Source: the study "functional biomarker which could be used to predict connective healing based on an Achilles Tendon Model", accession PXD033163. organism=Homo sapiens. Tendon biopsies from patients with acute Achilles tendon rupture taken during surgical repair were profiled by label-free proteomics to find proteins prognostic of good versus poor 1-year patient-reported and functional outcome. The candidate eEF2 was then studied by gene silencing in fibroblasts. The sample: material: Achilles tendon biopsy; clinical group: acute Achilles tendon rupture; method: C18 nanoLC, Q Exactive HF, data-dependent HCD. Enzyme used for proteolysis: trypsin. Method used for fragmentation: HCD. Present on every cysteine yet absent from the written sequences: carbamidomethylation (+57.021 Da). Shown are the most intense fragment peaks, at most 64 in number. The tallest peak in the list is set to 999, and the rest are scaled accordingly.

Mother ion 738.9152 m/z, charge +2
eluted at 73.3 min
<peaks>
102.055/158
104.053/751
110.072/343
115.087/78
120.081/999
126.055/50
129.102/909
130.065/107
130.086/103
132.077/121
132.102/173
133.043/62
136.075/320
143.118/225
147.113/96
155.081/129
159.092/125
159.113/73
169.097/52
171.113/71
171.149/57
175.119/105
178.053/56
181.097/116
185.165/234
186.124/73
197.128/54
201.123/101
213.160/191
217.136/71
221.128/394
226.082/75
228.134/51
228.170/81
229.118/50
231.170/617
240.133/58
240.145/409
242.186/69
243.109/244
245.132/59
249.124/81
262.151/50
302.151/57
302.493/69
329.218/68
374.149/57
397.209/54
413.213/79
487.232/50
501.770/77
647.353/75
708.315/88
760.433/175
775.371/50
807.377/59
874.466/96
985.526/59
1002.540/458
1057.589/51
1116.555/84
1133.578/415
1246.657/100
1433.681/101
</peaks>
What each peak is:
- y1, 132.102
- y2, 231.170
- b2, 228.170
- b3, 329.218
- b6, 647.353
- b7, 760.433
- b9, 1002.540
- b9++, 501.770
- b10, 1133.578
- b11, 1246.657
- y2-H2O, 213.160
- b10-NH3, 1116.555
- internal GL-CO, 143.118
- internal GL, 171.113
- internal VT, 201.123
- internal MI-CO, 217.136
- internal TF-CO, 221.128
- internal LN, 228.134
- internal NQ, 243.109
- internal MI, 245.132
- internal TF, 249.124
- internal NQM, 374.149
- internal GLNQ, 413.213
- internal LNQM, 487.232
- immonium M, 104.053
- immonium F, 120.081
Matches:
#1 KVTFNGLNQMIVI | 99%
Modifications: none
Chemical formula: C67H113N17O18S
Calculated monoisotopic mass: 1475.8170 Da
Intensity explained: 54%
Cleavages seen: 8 of 12
Cleavage: one end was not made by the enzyme
Residues whose order the peaks leave open: K1-V2, F4-G6, N8-Q9